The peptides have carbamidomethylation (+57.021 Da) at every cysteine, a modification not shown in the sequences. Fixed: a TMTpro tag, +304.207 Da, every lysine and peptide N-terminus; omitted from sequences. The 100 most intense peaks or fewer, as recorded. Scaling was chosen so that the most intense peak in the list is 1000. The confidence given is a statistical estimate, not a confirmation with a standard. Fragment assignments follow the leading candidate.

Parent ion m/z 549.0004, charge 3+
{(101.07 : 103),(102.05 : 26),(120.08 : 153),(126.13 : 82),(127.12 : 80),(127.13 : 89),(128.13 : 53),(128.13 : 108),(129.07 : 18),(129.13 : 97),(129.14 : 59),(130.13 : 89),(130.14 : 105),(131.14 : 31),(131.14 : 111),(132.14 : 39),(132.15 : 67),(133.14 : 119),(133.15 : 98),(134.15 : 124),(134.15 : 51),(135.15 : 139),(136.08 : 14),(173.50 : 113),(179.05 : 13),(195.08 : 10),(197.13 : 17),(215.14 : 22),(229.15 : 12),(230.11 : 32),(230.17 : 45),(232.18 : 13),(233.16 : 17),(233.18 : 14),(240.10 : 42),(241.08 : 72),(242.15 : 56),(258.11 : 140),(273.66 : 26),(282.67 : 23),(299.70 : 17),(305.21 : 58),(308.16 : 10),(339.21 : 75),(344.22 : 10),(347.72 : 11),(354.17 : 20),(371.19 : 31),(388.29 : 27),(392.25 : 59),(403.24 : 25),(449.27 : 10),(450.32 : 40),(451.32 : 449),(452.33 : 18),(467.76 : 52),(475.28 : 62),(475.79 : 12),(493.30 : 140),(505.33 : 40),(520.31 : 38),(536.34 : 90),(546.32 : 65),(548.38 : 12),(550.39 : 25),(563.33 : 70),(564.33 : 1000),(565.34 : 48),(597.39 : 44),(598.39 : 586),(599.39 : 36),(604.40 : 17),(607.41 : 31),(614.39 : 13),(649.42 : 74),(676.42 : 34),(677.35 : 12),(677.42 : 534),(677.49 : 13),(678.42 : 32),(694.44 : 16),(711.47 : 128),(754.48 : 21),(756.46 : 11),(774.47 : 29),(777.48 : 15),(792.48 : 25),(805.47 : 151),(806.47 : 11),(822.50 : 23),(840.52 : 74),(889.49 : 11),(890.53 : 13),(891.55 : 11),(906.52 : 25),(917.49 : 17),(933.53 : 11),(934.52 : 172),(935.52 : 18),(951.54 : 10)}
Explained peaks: 451.32 is y1 +K, 598.39 is y2 +F, 299.70 is y2++, 711.47 is y3 +L, 840.52 is y4 +E, 392.25 is b1 +S, 493.30 is b2 +T, 564.33 is b3 +A, 677.42 is b4 +I, 805.47 is b5 +Q, 934.52 is b6 +E, 694.44 is y3-NH3, 347.72 is y3-NH3++, 822.50 is y4-H2O, 951.54 is y5-NH3, 475.28 is b2-H2O, 546.32 is b3-H2O, 917.49 is b6-NH3, 536.34 is a3, 649.42 is a4, 777.48 is a5, 906.52 is a6, 230.11 is int. QE-CO, 240.10 is int. QE-H2O, 242.15 is int. IQ, 258.11 is int. QE, 371.19 is int. IQE, 101.07 is immonium Q, 102.05 is immonium E, 120.08 is immonium F, 305.21 is tag ion, 126.13 is reporter ion, 127.12 is reporter ion, 127.13 is reporter ion, 128.13 is reporter ion, 128.13 is reporter ion, 129.13 is reporter ion, 129.14 is reporter ion, 130.13 is reporter ion, 130.14 is reporter ion, 131.14 is reporter ion, 131.14 is reporter ion, 132.14 is reporter ion, 132.15 is reporter ion, 133.14 is reporter ion, 133.15 is reporter ion, 134.15 is reporter ion, 134.15 is reporter ion, 135.15 is reporter ion, 452.33 is y1 13C, 565.34 is b3 13C, 599.39 is y2 13C, 678.42 is b4 13C, 806.47 is b5 13C, 935.52 is b6 13C
Assignment: STAIQELFK
Confidence: 99%
Close rivals: -
Mods: only the fixed ones; Chemical formula: C63[13C]14H127N13[15N]4O21; Monoisotopic mass: 1643.9744 Da; Intensity explained: 84%; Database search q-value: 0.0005; Specificity: one end was not made by the enzyme; Order not shown by the fragments: none

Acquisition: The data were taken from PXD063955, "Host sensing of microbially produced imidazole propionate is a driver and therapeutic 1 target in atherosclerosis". Sample source (organism): Mus musculus. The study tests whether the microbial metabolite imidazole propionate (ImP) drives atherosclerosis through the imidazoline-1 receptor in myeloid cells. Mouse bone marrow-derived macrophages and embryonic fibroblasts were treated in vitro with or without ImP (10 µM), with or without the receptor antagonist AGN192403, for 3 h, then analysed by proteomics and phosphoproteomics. Digestion enzyme: trypsin. Acquired on Orbitrap Fusion with HCD.